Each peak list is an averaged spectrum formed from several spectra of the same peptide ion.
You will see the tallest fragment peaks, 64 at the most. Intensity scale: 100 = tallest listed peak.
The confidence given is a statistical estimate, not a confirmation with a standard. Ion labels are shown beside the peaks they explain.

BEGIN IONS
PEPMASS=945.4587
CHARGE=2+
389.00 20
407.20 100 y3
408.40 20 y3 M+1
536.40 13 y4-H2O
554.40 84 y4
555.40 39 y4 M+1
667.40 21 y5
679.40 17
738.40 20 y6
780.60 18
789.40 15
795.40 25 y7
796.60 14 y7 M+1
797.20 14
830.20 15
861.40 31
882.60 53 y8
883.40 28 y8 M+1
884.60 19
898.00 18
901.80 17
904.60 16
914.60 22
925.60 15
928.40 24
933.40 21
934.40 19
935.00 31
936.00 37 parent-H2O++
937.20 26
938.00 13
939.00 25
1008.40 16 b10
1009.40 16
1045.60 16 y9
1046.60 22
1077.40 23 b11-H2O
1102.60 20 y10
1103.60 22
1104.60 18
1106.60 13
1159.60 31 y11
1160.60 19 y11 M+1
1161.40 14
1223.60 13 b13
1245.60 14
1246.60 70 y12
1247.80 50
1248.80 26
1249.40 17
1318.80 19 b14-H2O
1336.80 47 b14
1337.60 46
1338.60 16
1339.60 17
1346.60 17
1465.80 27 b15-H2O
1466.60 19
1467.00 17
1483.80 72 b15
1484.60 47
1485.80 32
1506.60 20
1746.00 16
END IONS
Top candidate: LAAEC(+57.02)VSGGYSGALFPYK, probability 99%
Share of listed intensity explained: 49%
Bonds covered: 10 of 17
Residues whose order the peaks leave open: L1-V6, P16-K18

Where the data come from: The origin of the sample is Danio rerio. The data were collected using CID fragmentation. Low-resolution MS/MS; allow 0.5 m/z on fragment masses.